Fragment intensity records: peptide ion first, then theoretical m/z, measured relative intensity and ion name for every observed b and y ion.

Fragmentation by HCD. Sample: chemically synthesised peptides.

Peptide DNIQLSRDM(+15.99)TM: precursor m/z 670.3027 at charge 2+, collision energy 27
150.058/6 (y1+)
230.077/100 (b2+)
251.106/17 (y2+)
343.161/34 (b3+)
471.220/15 (b4+)
499.226/3 (y8++)
545.253/2 (b9++)
555.768/8 (y9++)
584.304/7 (b5+)
595.777/3 (b10++)
669.269/14 (y5+)
756.302/62 (y6+)
827.437/9 (b7+)
869.386/79 (y7+)
942.464/7 (b8+)
997.444/72 (y8+)
1089.499/14 (b9+)
1110.528/8 (y9+)
1190.547/4 (b10+)

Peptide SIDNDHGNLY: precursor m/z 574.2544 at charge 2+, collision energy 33
182.081/64 (y1+)
201.123/40 (b2+)
295.165/13 (y2+)
316.150/5 (b3+)
427.175/3 (b8++)
545.220/2 (b5+)
603.289/15 (y5+)
682.279/11 (b6+)
718.315/6 (y6+)
739.301/18 (b7+)
832.358/12 (y7+)
853.344/79 (b8+)
947.385/100 (y8+)
966.428/34 (b9+)
1060.469/2 (y9+)

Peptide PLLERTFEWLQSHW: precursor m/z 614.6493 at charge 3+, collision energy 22
205.097/26 (y1+)
211.144/28 (b2+)
324.228/5 (b3+)
335.669/2 (y5++)
342.156/5 (y2+)
428.709/7 (y6++)
429.188/5 (y3+)
429.248/5 (b7++)
493.769/21 (b8++)
557.247/14 (y4+)
586.809/21 (b9++)
643.351/12 (b10++)
670.331/9 (y5+)
695.339/5 (y10++)
707.380/7 (b11++)
750.896/2 (b12++)
759.860/19 (y11++)
816.402/100 (y12++)
819.425/9 (b13++)
856.410/7 (y6+)
872.944/30 (y13++)
985.453/2 (y7+)
986.531/7 (b8+)
1172.610/2 (b9+)

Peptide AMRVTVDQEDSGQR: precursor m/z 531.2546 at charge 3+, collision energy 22
175.119/5 (y1+)
203.085/2 (b2+)
224.119/2 (y4++)
280.155/2 (b5++)
281.633/4 (y5++)
303.178/4 (y2+)
329.689/3 (b6++)
346.154/5 (y6++)
359.186/5 (b3+)
360.199/22 (y3+)
387.202/27 (b7++)
410.183/16 (y7++)
447.231/38 (y4+)
451.232/31 (b8++)
458.254/5 (b4+)
467.697/15 (y8++)
515.753/35 (b9++)
517.231/3 (y9++)
559.302/22 (b5+)
562.258/100 (y5+)
573.266/18 (b10++)
616.782/6 (b11++)
617.289/5 (y11++)
658.370/50 (b6+)
691.301/61 (y6+)
695.339/5 (y12++)
773.397/35 (b7+)
819.359/10 (y7+)
901.456/21 (b8+)
934.386/8 (y8+)
1030.499/3 (b9+)

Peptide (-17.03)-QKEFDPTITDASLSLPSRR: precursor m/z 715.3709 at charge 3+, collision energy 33
175.119/6 (y1+)
240.134/19 (b2+)
258.156/1 (y4++)
369.177/16 (b3+)
493.791/23 (y9++)
515.305/4 (y4+)
516.245/6 (b4+)
551.304/2 (y10++)
601.828/7 (y11++)
631.272/13 (b5+)
658.370/5 (y12++)
708.894/7 (y13++)
757.420/100 (y14++)
814.934/9 (y15++)
888.468/7 (y16++)
952.989/4 (y17++)
986.574/2 (y9+)

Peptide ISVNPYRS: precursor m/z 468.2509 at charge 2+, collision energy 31
201.123/24 (b2+)
261.637/8 (y4++)
262.151/3 (y2+)
300.192/1 (b3+)
318.659/2 (y5++)
414.235/2 (b4+)
425.214/5 (y3+)
522.267/94 (y4+)
636.310/76 (y5+)
735.378/60 (y6+)
822.410/100 (y7+)

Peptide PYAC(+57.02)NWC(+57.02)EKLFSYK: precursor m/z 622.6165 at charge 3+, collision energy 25
147.113/12 (y1+)
261.123/32 (b2+)
310.176/7 (y2+)
332.160/9 (b3+)
393.231/3 (y6++)
397.208/8 (y3+)
492.191/3 (b4+)
537.768/3 (y8++)
544.277/8 (y4+)
606.234/4 (b5+)
630.808/5 (y9++)
657.361/10 (y5+)
661.786/3 (b10++)
687.829/7 (y10++)
735.321/1 (b11++)
767.844/22 (y11++)
778.837/2 (b12++)
785.456/5 (y6+)
792.313/3 (b6+)
803.363/100 (y12++)
884.895/53 (y13++)
914.498/5 (y7+)
952.344/1 (b7+)
1074.529/5 (y8+)
1081.387/2 (b8+)
1209.482/1 (b9+)
1260.608/2 (y9+)
1374.651/2 (y10+)

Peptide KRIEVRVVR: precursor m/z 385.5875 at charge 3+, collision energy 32
175.119/24 (y1+)
265.182/1 (y4++)
274.187/6 (y2+)
285.203/4 (b2+)
314.716/100 (y5++)
373.256/16 (y3+)
379.238/3 (y6++)
391.753/9 (b6++)
398.287/2 (b3+)
435.780/17 (y7++)
441.288/3 (b7++)
490.822/3 (b8++)
527.330/31 (b4+)
626.398/2 (b5+)

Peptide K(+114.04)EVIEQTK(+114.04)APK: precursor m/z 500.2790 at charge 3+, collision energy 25
147.113/19 (y1+)
244.166/46 (y2+)
279.174/7 (y4++)
315.203/48 (y3+)
329.698/7 (y5++)
357.195/20 (b5++)
372.188/20 (b2+)
393.727/14 (y6++)
421.224/8 (b6++)
458.248/13 (y7++)
471.256/77 (b3+)
471.748/9 (b7++)
557.341/61 (y4+)
584.340/74 (b4+)
592.817/20 (b8++)
628.336/23 (b9++)
628.846/10 (y10++)
658.388/100 (y5+)
713.383/60 (b5+)
786.447/38 (y6+)
841.441/23 (b6+)
915.489/17 (y7+)
942.489/9 (b7+)

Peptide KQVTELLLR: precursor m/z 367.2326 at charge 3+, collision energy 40
175.119/100 (y1+)
257.161/10 (b2+)
288.203/67 (y2+)
356.229/10 (b3+)
401.287/57 (y3+)
457.277/4 (b4+)
514.371/18 (y4+)
586.320/6 (b5+)
643.414/4 (y5+)

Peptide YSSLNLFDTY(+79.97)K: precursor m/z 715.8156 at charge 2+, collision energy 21
147.113/3 (y1+)
251.103/44 (b2+)
338.135/11 (b3+)
390.142/7 (y2+)
451.219/13 (b4+)
490.710/3 (y7++)
491.190/18 (y3+)
547.252/3 (y8++)
565.262/12 (b5+)
590.768/33 (y9++)
606.217/39 (y4+)
634.284/15 (y10++)
678.346/18 (b6+)
753.286/100 (y5+)
825.414/6 (b7+)
866.370/42 (y6+)
940.441/8 (b8+)
980.412/87 (y7+)
1093.497/25 (y8+)
1180.529/70 (y9+)
1267.561/17 (y10+)